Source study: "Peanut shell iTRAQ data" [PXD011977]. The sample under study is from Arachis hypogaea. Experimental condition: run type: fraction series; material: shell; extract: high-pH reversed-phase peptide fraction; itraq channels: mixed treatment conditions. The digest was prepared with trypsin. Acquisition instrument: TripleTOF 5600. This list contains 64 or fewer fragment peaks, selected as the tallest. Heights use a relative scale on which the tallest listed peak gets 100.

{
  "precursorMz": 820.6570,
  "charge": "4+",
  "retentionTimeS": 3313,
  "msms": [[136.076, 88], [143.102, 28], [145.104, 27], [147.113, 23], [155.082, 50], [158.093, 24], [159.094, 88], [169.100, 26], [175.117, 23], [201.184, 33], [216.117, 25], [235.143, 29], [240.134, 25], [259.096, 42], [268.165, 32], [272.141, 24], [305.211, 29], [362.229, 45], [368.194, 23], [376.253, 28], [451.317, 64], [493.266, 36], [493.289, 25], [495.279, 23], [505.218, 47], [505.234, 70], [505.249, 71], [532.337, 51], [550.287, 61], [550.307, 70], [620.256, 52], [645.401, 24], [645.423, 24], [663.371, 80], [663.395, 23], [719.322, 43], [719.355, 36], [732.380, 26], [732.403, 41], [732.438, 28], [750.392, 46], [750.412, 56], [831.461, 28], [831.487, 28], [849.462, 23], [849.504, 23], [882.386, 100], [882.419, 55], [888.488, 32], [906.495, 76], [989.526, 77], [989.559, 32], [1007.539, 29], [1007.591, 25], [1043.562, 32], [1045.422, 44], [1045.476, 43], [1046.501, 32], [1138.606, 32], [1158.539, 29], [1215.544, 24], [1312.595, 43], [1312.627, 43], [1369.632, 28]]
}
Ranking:
1) (+304.21)-GMGLSVGTMIAGWDETGPGLYYVDSEGGR: 99%
Theoretical neutral mass: 3278.5531 Da; Mass error: +14.0 ppm; Matched intensity: 52%; Order not fixed by the main ion series: I10-T16, S25-G28
Fragment assignments: 882.386 y8 | 136.076 immonium Y | 159.094 immonium W | 663.371 b4 | 989.526 b8-H2O | 906.495 b7 | 505.234 y5 | 550.287 b3 | 750.412 b5 | 620.256 y6 | 362.229 b1 | 1045.476 y9 | 719.322 y7 | 1312.627 y12 | 732.403 b5-H2O | 493.266 b2 | 268.165 int. PGL | 888.488 b7-H2O | 1138.606 b9 | 1007.539 b8 | 1158.539 y10 | 305.211 tag ion | 1369.632 y13 | 831.461 b6-H2O | 158.093 y1-NH3 | 272.141 y3-NH3 | 1215.544 y11 | 175.117 y1 | 849.462 b6